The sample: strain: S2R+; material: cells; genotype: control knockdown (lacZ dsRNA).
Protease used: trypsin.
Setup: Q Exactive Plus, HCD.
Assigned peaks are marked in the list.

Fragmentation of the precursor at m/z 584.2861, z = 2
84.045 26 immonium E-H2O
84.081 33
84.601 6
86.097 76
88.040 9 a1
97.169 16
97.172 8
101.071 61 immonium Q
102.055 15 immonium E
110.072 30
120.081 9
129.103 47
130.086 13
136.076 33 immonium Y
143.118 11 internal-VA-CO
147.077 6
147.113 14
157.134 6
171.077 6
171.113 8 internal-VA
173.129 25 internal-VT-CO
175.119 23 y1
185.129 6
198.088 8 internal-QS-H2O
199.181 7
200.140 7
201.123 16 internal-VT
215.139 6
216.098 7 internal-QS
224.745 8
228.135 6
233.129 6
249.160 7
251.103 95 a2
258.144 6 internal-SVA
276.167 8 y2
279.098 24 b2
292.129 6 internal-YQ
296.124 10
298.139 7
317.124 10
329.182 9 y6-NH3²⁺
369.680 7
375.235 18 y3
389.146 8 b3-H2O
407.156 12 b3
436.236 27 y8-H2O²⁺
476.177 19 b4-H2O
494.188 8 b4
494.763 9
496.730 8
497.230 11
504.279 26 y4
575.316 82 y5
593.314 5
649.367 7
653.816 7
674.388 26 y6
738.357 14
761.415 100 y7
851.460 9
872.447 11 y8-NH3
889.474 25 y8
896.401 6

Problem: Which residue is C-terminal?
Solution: Arginine (R).

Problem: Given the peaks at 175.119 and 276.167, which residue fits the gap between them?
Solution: Measured gap 101.048 versus residue mass 101.048: a match to threonine (T).

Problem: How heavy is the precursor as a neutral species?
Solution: The value is 1166.558 Da, the product of (m/z − 1.00728) and 2.

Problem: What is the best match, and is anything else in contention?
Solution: DYQSVAEVTR
Estimated confidence: very strong